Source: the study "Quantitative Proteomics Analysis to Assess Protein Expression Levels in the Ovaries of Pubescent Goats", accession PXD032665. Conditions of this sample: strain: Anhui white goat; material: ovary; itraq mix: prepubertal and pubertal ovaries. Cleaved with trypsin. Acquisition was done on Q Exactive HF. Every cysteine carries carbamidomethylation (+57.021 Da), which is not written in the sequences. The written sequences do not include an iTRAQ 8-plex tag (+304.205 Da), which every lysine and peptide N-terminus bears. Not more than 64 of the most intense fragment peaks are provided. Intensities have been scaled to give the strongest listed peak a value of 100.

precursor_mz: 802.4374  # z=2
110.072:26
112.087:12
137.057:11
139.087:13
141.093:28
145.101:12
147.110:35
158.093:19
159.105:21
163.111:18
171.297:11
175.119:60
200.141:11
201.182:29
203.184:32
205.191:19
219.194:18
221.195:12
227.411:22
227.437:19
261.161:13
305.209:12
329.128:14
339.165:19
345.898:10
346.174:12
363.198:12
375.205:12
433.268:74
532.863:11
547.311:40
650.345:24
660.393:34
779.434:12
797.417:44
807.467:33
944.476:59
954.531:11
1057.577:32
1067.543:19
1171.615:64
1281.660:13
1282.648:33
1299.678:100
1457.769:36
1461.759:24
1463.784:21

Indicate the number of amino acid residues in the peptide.
A total of 11 residues.

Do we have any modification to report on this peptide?
Negative.

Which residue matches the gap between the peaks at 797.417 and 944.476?
The gap equals 147.059 and corresponds to phenylalanine (F), which has a residue mass of 147.068.

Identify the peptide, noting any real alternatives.
QNLFFSSLTSR - 0.99

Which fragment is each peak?
175.119 -> y1 +R; 363.198 -> y3 +TS; 650.345 -> y6 +SSL; 797.417 -> y7 +F; 944.476 -> y8 +F; 1057.577 -> y9 +L; 1171.615 -> y10 +N; 433.268 -> b1 +Q; 547.311 -> b2 +N; 660.393 -> b3 +L; 807.467 -> b4 +F; 954.531 -> b5 +F; 158.093 -> y1-17; 346.174 -> y3-17; 261.161 -> int(LF); 375.205 -> int(NLF); 112.087 -> immonium R-17

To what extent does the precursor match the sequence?
-4.4 ppm, based on a calculated m/z of 802.4409.

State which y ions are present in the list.
y1, y3, y6, y7, y8, y9 and y10.

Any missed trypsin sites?
None were missed.

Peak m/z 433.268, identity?
Peak m/z 433.268 -> b1: the first residue (Q), charge 1+.